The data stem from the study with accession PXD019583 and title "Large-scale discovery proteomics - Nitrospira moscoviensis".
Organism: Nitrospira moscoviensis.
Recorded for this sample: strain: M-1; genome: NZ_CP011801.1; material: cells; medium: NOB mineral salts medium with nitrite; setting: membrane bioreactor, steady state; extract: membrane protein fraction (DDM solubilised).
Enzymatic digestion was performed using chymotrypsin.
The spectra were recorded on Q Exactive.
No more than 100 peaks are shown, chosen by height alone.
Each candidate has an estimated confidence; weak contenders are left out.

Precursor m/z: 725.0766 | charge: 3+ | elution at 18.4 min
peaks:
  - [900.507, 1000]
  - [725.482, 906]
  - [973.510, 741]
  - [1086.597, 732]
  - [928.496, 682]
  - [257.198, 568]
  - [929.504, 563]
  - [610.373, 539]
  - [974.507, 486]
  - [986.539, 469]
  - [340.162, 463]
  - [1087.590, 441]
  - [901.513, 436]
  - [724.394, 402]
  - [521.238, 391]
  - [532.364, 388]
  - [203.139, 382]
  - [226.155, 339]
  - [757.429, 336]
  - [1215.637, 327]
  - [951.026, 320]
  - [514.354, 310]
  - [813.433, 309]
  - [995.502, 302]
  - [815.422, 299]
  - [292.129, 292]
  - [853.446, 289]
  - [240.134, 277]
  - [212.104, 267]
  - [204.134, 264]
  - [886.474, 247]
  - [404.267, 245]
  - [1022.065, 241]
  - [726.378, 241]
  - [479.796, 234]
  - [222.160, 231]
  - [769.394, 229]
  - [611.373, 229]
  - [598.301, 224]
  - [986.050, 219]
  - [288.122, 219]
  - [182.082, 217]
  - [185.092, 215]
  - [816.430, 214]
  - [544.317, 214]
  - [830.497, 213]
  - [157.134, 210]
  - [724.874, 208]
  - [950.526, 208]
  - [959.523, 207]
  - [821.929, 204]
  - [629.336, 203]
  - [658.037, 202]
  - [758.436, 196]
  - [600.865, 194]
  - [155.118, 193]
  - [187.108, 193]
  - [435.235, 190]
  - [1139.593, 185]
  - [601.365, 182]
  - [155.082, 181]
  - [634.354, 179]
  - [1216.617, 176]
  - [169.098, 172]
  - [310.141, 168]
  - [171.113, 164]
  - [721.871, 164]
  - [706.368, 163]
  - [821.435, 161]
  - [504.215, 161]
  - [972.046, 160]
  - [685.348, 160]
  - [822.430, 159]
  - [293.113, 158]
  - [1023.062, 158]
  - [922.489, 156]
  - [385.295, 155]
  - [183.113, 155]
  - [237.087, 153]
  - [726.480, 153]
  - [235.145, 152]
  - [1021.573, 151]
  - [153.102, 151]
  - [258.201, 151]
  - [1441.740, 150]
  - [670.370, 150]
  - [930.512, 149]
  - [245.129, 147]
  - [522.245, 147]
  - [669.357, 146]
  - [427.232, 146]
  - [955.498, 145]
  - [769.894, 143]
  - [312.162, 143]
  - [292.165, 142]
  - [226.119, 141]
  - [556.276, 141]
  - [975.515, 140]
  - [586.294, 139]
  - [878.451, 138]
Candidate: KKKFPSNKELSEARAANAAL [confident]
Calculated monoisotopic mass: 2172.2015 Da | Matched intensity: 33% | Bond coverage: 12 of 19 | Protein match: Putative Outer membrane protein, OmpA/MotB family (NITMOv2_0198, A0A0K2G6R5) | Protein positions: 354-373 | Measured neutral mass: 2172.208 Da
Fragment matches: y2+ +AL 203.139, y8+ 757.429, y9+ +E 886.474, y10+ +S 973.510, y11+ +L 1086.597, y12+ +E 1215.637, y16++ 821.435, b2+ +KK 257.198, b3+ +K 385.295, b4+ +F 532.364, b7+ +PSN 830.497, b8++ +K 479.796, b9++ +E 544.317, b10++ +L 600.865, b17++ 950.526, b18++ +A 986.050, b19++ +A 1021.573, y7-NH3+ 669.357, y9-NH3++ 435.235, y10-H2O+ 955.498, b4-H2O+ 514.354, int. SEA 288.122, int. KKF 404.267, int. PSNK 427.232, int. PSNKE 556.276, b2+ 13C 258.201, b10++ 13C 601.365, y8+ 13C 758.436, b17++ 13C 951.026, y10+ 13C 974.507, y10+ 13C2 975.515